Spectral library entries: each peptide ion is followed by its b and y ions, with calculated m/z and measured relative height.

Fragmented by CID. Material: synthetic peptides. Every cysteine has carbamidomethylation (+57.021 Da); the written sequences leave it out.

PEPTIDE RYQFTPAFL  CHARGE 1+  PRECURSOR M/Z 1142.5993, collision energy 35
"320.172","1" b2; "350.207","1" y3; "447.260","13" y4;
"448.230","10" b3; "548.308","4" y5; "595.299","17" b4;
"696.346","27" b5; "793.399","2" b6; "823.435","3" y7;
"864.436","22" b7; "986.498","1" y8; "1011.505","100" b8

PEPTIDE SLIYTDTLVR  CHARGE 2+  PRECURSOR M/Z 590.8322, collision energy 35
"175.119","2" y1; "201.123","19" b2; "274.187","7" y2;
"302.177","1" y5++; "314.207","26" b3; "387.271","3" y3;
"434.232","1" y7++; "477.271","16" b4; "488.319","5" y4;
"490.774","38" y8++; "547.316","1" y9++; "578.318","11" b5;
"603.346","16" y5; "693.345","3" b6; "704.394","40" y6;
"794.393","3" b7; "867.457","100" y7; "907.477","7" b8;
"980.541","47" y8; "1006.546","7" b9; "1093.625","1" y9

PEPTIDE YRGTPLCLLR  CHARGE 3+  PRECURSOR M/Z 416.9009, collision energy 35
"175.119","4" y1; "189.100","1" b3++; "201.147","3" y3++;
"239.624","1" b4++; "281.163","32" y4++; "288.150","61" b5++;
"288.203","61" y2; "320.172","1" b2; "337.705","1" y5++;
"344.692","81" b6++; "377.193","1" b3; "386.231","19" y6++;
"401.287","64" y3; "424.708","26" b7++; "436.755","1" y7++;
"465.266","1" y8++; "478.241","12" b4; "481.250","24" b8++;
"537.792","6" b9++; "543.316","1" y9++; "561.318","100" y4;
"575.294","1" b5; "674.402","3" y5; "688.378","17" b6;
"771.455","1" y6; "848.408","2" b7; "961.492","1" b8

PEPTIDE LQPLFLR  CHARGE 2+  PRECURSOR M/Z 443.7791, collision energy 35
"175.119","1" y1; "242.150","44" b2; "288.203","1" y2;
"323.208","7" y5++; "339.203","1" b3; "387.237","1" y6++;
"435.271","5" y3; "452.287","1" b4; "548.355","1" y4;
"599.355","1" b5; "645.408","100" y5; "712.439","1" b6;
"773.467","1" y6

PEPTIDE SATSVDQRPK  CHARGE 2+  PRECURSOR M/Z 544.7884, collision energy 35
"159.076","2" b2; "244.166","13" y2; "260.124","11" b3;
"322.180","2" y5++; "347.156","4" b4; "400.267","13" y3;
"415.230","24" y7++; "446.225","10" b5; "465.754","63" y8++;
"471.736","6" b9++; "501.272","22" y9++; "528.325","100" y4;
"561.251","14" b6; "643.352","48" y5; "689.310","1" b7;
"742.421","17" y6; "829.453","19" y7; "845.411","26" b8;
"930.500","9" y8; "942.464","3" b9

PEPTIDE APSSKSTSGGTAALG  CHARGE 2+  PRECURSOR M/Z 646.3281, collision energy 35
"189.123","2" y2; "256.129","4" b3; "260.160","2" y3;
"330.172","1" b7++; "331.198","3" y4; "343.161","2" b4;
"402.198","1" b9++; "432.245","1" y5; "471.256","14" b5;
"475.251","3" y11++; "481.233","4" b11++; "489.267","2" y6;
"516.751","15" b12++; "518.767","1" y12++; "546.288","4" y7;
"552.270","45" b13++; "558.288","11" b6; "562.283","4" y13++;
"608.812","100" b14++; "610.810","12" y14++; "633.320","7" y8;
"659.336","16" b7; "734.368","2" y9; "746.368","10" b8;
"803.389","4" b9; "821.400","6" y10; "860.411","3" b10;
"949.495","2" y11; "961.458","9" b11; "1032.496","17" b12;
"1036.527","3" y12; "1103.533","33" b13; "1123.559","5" y13

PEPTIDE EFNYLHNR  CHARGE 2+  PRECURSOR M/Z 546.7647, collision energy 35
"175.119","9" y1; "270.156","1" y4++; "277.118","9" b2;
"289.162","45" y2; "351.688","6" y5++; "391.161","17" b3;
"402.687","1" b6++; "408.709","43" y6++; "426.221","100" y3;
"459.709","1" b7++; "482.243","47" y7++; "539.305","91" y4;
"554.225","7" b4; "667.309","9" b5; "702.368","39" y5;
"804.367","22" b6; "816.411","48" y6; "918.410","5" b7;
"963.480","1" y7

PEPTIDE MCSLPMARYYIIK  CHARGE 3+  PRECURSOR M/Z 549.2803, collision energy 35
"187.144","1" y3++; "260.197","1" y2; "268.676","1" y4++;
"292.078","9" b2; "350.207","1" y5++; "373.281","1" y3;
"379.110","1" b3; "428.258","1" y6++; "474.217","2" b8++;
"492.194","1" b4; "536.344","1" y4; "555.748","1" b9++;
"577.823","16" y9++; "589.247","1" b5; "634.365","6" y10++;
"637.280","3" b10++; "677.881","100" y11++; "693.822","1" b11++;
"699.408","1" y5; "720.288","1" b6; "757.897","54" y12++;
"791.325","1" b7; "855.509","1" y6; "926.546","1" y7;
"947.426","1" b8; "1057.586","1" y8; "1154.639","1" y9;
"1273.553","1" b10; "1386.637","1" b11

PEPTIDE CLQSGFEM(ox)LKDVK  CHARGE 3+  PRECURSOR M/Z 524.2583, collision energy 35
"147.113","1" y1; "181.108","1" y3++; "245.155","1" y4++;
"246.181","54" y2; "274.122","10" b2; "361.208","1" y3;
"375.215","1" y6++; "402.181","7" b3; "439.736","1" y7++;
"489.213","3" b4; "489.303","3" y4; "513.270","4" y8++;
"541.781","7" y9++; "546.234","1" b5; "585.297","27" y10++;
"602.387","1" y5; "605.783","2" b10++; "649.326","42" y11++;
"663.297","100" b11++; "693.302","2" b6; "705.869","4" y12++;
"712.831","3" b12++; "749.423","1" y6; "822.345","1" b7;
"878.465","1" y7; "969.380","1" b8; "1025.534","1" y8;
"1082.464","2" b9; "1082.555","2" y9; "1169.587","1" y10;
"1210.559","1" b10; "1325.586","1" b11